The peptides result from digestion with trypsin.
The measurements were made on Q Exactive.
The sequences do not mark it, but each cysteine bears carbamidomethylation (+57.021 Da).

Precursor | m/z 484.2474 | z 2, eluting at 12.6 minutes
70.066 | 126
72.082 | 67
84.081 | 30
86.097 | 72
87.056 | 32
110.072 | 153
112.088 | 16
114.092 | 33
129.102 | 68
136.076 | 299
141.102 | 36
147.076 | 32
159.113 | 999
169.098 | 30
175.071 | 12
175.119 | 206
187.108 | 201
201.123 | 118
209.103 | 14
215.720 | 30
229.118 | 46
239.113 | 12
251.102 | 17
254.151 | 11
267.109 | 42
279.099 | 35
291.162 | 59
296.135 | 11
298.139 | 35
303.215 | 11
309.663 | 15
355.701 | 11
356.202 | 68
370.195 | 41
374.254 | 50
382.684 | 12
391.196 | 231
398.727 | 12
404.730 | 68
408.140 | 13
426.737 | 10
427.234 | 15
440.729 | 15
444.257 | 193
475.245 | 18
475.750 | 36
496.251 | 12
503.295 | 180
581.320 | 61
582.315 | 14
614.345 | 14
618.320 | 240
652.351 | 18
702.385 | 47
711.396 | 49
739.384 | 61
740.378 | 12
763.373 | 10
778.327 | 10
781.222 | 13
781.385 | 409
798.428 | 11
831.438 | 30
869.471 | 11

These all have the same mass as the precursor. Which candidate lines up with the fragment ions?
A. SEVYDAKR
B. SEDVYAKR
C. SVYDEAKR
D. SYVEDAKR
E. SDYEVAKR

SVYDEAKR, labeled C.

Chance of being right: 99%
Annotation: 175.12 (y1) | 303.22 (y2) | 374.25 (y3) | 503.30 (y4) | 618.32 (y5) | 309.66 (y5^2+) | 781.39 (y6) | 391.20 (y6^2+) | 440.73 (y7^2+) | 187.11 (b2) | 763.37 (y6-H2O) | 382.68 (y6-NH3^2+) | 169.10 (b2-H2O) | 159.11 (a2) | 475.25 (parent-H2O^2+) | 251.10 (int YD-CO) | 279.10 (int YD) | 408.14 (int YDE) | 72.08 (imm. V) | 84.08 (imm. K-NH3) | 112.09 (imm. R-NH3) | 136.08 (imm. Y)